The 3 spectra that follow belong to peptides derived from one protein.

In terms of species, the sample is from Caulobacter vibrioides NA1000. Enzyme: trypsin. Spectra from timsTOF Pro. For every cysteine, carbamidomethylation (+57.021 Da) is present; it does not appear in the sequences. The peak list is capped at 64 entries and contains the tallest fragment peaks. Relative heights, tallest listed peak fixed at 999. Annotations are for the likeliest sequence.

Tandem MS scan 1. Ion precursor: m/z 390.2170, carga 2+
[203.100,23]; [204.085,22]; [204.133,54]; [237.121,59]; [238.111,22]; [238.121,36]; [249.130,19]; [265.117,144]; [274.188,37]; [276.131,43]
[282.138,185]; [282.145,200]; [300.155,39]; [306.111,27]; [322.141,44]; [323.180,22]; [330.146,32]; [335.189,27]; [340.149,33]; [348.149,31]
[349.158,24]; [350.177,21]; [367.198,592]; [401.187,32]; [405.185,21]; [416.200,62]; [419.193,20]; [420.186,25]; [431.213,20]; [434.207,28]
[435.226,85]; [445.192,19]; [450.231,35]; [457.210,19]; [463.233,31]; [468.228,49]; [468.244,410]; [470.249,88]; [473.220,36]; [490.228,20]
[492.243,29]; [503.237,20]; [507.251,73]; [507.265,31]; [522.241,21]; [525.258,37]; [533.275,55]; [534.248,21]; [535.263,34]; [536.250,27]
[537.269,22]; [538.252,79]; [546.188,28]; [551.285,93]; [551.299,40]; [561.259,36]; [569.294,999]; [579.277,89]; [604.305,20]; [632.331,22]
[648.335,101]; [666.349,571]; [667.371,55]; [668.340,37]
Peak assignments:
* 569.294 = y5
* 367.198 = y3
* 666.349 = y6
* 468.244 = y4
* 282.145 = internal PTT-H2O
* 265.117 = internal TY
* 648.335 = y6-H2O
* 551.285 = y5-H2O
* 204.133 = y2
* 322.141 = internal TYG
* 300.155 = internal PTT
* 450.231 = y4-H2O
* 350.177 = y3-NH3
Putative peptide: LPTTYGK (99%)

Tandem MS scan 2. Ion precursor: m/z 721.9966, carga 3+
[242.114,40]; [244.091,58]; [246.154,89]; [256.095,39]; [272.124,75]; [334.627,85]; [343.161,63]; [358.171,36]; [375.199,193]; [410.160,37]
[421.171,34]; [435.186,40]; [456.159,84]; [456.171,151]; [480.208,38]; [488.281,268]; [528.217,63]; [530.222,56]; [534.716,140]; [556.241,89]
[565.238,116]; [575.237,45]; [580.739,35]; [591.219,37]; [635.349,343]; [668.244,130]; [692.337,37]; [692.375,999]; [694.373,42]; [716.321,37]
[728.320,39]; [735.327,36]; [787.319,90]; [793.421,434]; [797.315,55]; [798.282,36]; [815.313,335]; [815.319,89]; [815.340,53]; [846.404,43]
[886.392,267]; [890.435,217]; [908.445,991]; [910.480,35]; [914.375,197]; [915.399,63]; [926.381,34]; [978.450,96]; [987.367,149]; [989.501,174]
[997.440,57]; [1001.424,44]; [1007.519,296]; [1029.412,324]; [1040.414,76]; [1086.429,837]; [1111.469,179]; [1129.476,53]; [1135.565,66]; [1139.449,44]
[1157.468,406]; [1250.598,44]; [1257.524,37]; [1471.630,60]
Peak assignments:
* 692.375 = y6
* 908.445 = y8
* 1086.429 = b10
* 793.421 = y7
* 1157.468 = b11
* 635.349 = y5
* 815.313 = b7
* 1029.412 = b9
* 1007.519 = y9
* 488.281 = y4
* 886.392 = b17-H2O^2+
* 890.435 = y8-H2O
* 914.375 = b8
* 375.199 = y3
* 989.501 = y9-H2O
* 456.171 = b4
* 534.716 = b10-H2O^2+
* 668.244 = b6
* 787.319 = a7
* 246.154 = y2
* 334.627 = b6^2+
* 272.124 = internal VDG
* 1135.565 = y11
* 343.161 = internal VDGA
* 244.091 = internal DGA
* 797.315 = b7-H2O
* 1129.476 = a11
* 1139.449 = b11-H2O
* 1250.598 = y12
* 846.404 = y16-NH3^2+
* 716.321 = prec-NH3^3+
* 358.171 = y3-NH3
* 421.171 = internal DTGF
Putative peptide: CASHPDFVDGAVDTGFIEAR (99%)

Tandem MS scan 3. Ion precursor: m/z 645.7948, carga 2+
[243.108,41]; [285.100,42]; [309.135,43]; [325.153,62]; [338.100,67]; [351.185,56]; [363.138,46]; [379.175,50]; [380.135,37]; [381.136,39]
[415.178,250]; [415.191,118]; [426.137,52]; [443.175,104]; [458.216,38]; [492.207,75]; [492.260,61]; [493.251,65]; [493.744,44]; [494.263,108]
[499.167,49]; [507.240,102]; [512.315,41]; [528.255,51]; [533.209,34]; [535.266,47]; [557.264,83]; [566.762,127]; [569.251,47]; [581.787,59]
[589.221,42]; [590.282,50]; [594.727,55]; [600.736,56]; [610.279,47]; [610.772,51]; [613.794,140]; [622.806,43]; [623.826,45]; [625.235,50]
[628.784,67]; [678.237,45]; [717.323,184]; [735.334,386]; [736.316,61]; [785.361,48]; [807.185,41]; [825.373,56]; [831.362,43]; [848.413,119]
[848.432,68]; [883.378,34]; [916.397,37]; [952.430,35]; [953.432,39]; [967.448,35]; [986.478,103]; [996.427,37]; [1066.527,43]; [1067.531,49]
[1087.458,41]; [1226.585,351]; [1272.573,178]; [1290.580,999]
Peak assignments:
* 1290.580 = prec
* 735.334 = y7
* 415.178 = a4
* 717.323 = y7-H2O
* 613.794 = prec-CH4SO^2+
* 566.762 = y10^2+
* 848.413 = y8
* 443.175 = b4
* 507.240 = y5
* 493.251 = y9^2+
* 492.260 = b5-CH4SO
* 379.175 = b4-CH4SO
* 610.279 = y11^2+
* 1087.458 = b10
* 967.448 = y9-H2O
Putative peptide: ASM(+15.99)HLPMSTDGK (99%)

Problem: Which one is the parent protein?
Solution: Methylcrotonyl-CoA carboxylase biotin-containing subunit (CCNA_02250, A0A0H3C9X8).

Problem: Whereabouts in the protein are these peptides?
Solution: CASHPDFVDGAVDTGFIEAR (429-448), ASMHLPMSTDGK (500-511), LPTTYGK (545-551).

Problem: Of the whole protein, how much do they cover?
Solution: 6% coverage, from 39 of 654 residues.